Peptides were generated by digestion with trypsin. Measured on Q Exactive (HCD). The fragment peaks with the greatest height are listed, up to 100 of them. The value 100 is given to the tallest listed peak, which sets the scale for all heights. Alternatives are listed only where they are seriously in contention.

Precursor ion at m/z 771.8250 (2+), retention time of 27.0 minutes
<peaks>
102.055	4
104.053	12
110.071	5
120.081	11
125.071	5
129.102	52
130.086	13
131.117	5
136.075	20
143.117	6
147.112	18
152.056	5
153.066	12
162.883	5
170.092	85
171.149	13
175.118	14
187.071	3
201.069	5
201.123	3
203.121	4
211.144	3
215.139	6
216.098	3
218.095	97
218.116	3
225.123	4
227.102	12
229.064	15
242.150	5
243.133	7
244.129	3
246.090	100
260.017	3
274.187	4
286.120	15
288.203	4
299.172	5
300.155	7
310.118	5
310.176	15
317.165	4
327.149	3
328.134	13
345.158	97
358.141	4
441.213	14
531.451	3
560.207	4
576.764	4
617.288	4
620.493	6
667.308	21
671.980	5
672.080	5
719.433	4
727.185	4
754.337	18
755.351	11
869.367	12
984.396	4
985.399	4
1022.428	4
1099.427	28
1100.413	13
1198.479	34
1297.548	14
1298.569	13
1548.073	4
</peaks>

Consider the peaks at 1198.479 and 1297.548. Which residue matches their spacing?
The gap amounts to 99.069; the matching residue is valine (V) at residue mass 99.068.

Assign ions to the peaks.
147.112	y1
310.176	y2
441.213	y3
667.308	y5
754.337	y6
869.367	y7
984.396	y8
1099.427	y9
1198.479	y10
1297.548	y11
246.090	b2
345.158	b3
129.102	y1-18
130.086	y1-17
229.064	b2-17
327.149	b3-18
328.134	b3-17
218.095	a2
317.165	a3
227.102	PE internal
358.141	PEM internal
102.055	Imm-E
104.053	Imm-M
136.075	Imm-Y
985.399	y8 13C

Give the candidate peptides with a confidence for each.
1. NMVVDDDSPEMYK - 99%

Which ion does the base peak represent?
m/z 246.090 is identified as b2, representing the first 2 residues (NM), charge 1+.

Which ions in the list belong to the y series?
y1, y2, y3, y5, y6, y7, y8, y9, y10 and y11.